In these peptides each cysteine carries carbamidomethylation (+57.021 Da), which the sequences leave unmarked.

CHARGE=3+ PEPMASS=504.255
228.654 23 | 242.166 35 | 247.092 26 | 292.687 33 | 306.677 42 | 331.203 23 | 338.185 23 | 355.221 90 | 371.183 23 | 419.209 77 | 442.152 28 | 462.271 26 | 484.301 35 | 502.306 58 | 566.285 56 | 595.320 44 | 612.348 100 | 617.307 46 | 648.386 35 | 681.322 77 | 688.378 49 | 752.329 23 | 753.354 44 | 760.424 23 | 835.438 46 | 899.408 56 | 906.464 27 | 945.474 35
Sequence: KQNIQFADFPM[Oxidation]R
Est. probability: 0.90
Chemical formula: C67H103N19O19S
Theoretical neutral mass: 1509.7398 Da
Bonds covered: 4 of 11
Measured neutral mass: 1509.743 Da
Stretches of unproven order: K1-Q5, A7-D8, P10-R12
Fragment assignments:
mz,ion
419.209,y3
566.285,y4
752.329,y6
899.408,y7
612.348,b5
306.677,b5++
945.474,b8
617.307,y5-CH4SO
595.320,b5-NH3

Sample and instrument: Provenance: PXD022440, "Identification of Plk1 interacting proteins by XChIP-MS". In terms of species, the sample is from Xenopus laevis. Sample conditions: material: chromatin immunoprecipitate from sperm nuclei replicated in egg extract; extract: formaldehyde cross-linked chromatin immunoprecipitation, in-gel tryptic digest. The proteins had been digested by trypsin. Mass spectrometer used: TripleTOF 4600.